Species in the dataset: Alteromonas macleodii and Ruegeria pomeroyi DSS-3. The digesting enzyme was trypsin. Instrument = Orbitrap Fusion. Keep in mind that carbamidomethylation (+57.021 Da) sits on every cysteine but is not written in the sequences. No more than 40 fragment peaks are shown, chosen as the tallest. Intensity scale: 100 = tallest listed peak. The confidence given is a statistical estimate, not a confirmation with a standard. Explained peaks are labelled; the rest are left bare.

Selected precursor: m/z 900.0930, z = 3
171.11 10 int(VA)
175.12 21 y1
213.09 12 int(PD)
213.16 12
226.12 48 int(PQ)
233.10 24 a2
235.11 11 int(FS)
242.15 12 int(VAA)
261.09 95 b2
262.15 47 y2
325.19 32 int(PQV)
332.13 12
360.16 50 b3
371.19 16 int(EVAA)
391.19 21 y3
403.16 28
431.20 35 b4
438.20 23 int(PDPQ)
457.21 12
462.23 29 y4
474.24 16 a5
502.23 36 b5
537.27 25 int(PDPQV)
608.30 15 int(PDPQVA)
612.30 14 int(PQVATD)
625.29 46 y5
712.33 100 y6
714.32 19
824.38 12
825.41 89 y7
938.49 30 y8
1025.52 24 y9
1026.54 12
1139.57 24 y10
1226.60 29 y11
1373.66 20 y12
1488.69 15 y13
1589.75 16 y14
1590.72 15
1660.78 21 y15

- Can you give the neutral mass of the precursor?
  In daltons, 2697.257, from (m/z − 1.00728) × 3.

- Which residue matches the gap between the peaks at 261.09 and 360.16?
  Difference 99.07, in line with valine (V) (residue mass 99.07).

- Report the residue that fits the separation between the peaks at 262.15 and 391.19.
  The step is 129.04; glutamate (E) has residue mass 129.04 and matches it.

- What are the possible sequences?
    MEVAAPDPQVATDFSNSLLSYAESR (secure, 99%)

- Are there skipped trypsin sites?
  Zero missed sites.

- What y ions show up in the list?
  y1, y2, y3, y4, y5, y6, y7, y8, y9, y10, y11, y12, y13, y14 and y15.

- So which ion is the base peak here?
  The signal at m/z 712.33 is annotated y6: the last 6 residues (SYAESR), charge 1+.